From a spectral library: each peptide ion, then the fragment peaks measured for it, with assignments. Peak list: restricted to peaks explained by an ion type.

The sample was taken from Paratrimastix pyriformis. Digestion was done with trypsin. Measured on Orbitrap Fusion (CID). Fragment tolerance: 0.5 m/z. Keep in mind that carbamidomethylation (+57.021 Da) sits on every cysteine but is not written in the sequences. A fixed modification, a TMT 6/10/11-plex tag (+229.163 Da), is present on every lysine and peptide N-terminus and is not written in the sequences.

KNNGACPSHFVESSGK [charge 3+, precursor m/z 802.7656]
[433.4, 17] y2; [472.5, 6] b5++;
[520.3, 12] y3; [552.5, 35] b6++;
[560.4, 17] y8++; [604.1, 7] y9++;
[607.3, 44] y4; [608.3, 10] y4 isotope;
[652.3, 19] y10++; [703.8, 23] b9-H2O++;
[713.0, 86] b9++; [732.5, 18] y11++;
[736.3, 63] y5; [737.4, 11] y5 isotope;
[786.6, 70] b10++; [796.6, 7] y13++;
[835.6, 100] y6; [836.5, 21] y6 isotope;
[900.7, 45] b12++; [935.2, 12] b13-H2O++;
[943.7, 26] b5; [944.5, 8] b5 isotope;
[978.7, 10] b14-H2O++; [982.5, 61] y7;
[983.6, 15] y7 isotope; [1103.6, 25] b6;
[1104.7, 7] b6 isotope; [1119.7, 8] y8;
[1120.6, 7] y8 isotope; [1287.8, 11] b8;
[1303.7, 11] y10; [1304.7, 9] y10 isotope
How sure: confident, 99%

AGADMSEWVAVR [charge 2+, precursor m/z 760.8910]
[301.2, 11] b1; [429.3, 10] b3;
[527.3, 10] b4-NH3; [544.3, 92] b4;
[630.3, 63] y5; [751.9, 54] precursor-H2O++;
[863.5, 10] a7; [891.4, 69] b7;
[977.5, 100] y8; [1077.5, 20] b8;
[1092.5, 12] y9; [1163.6, 9] y10;
[1176.6, 35] b9; [1220.7, 25] y11;
[1247.7, 31] b10; [1346.8, 10] b11
How sure: confident, 99%

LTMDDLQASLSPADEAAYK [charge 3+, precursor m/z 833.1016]
[376.4, 78] y1; [377.3, 10] y1 isotope;
[539.3, 100] y2; [540.3, 13] y2 isotope;
[547.3, 65] a3 or y8++; [590.8, 30] y9++;
[593.9, 70] b9-H2O++; [602.7, 19] b9++;
[610.3, 53] y3; [650.4, 99] b10-H2O++;
[659.4, 14] b10++; [681.5, 38] y4;
[691.0, 10] y11++; [702.7, 87] b11++;
[751.7, 11] b12++; [805.3, 33] b5;
[909.1, 22] b15++; [918.6, 23] b6;
[925.5, 20] y6; [944.6, 54] b16++;
[980.0, 92] b17++; [996.6, 15] y7;
[1046.4, 14] b7; [1061.6, 49] b18++;
[1093.6, 98] y8; [1094.6, 21] y8 isotope;
[1117.7, 42] b8; [1180.7, 66] y9;
[1181.7, 12] y9 isotope; [1204.7, 15] b9;
[1317.9, 52] b10; [1318.8, 11] b10 isotope;
[1404.8, 57] b11; [1405.9, 11] b11 isotope
How sure: confident, 99%

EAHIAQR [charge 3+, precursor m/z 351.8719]
[110.0, 10] imm H; [175.1, 7] y1;
[244.2, 11] y4++; [284.3, 97] b3++;
[303.2, 13] y2; [312.6, 9] y5++;
[340.8, 22] b4++; [345.9, 28] precursor-H2O+++;
[359.3, 17] b1; [374.3, 100] y3;
[375.3, 11] y3 isotope; [430.3, 23] b2;
[440.5, 4] b6++; [487.3, 65] y4;
[488.3, 14] y4 isotope; [539.3, 2] a3;
[567.3, 47] b3; [568.3, 9] b3 isotope
How sure: confident, 99%

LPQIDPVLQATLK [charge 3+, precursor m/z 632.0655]
[343.3, 3] b1; [376.4, 66] y1;
[377.5, 4] y1 isotope; [447.3, 7] b6++;
[451.9, 2] y6++; [489.4, 24] y2;
[490.3, 4] y2 isotope; [496.7, 10] b7++;
[541.0, 10] y8-H2O++; [549.8, 4] y8++;
[553.4, 30] b8++; [590.5, 24] y3;
[617.4, 9] b9++; [643.4, 11] y4-H2O;
[652.9, 43] b10++; [661.4, 11] y4;
[694.4, 21] b11-H2O++; [703.5, 40] b11++;
[751.1, 100] b12-H2O++; [789.5, 5] y5;
[796.6, 15] b5; [992.6, 12] b7;
[993.7, 2] b7 isotope; [1105.6, 4] b8
How sure: confident, 99%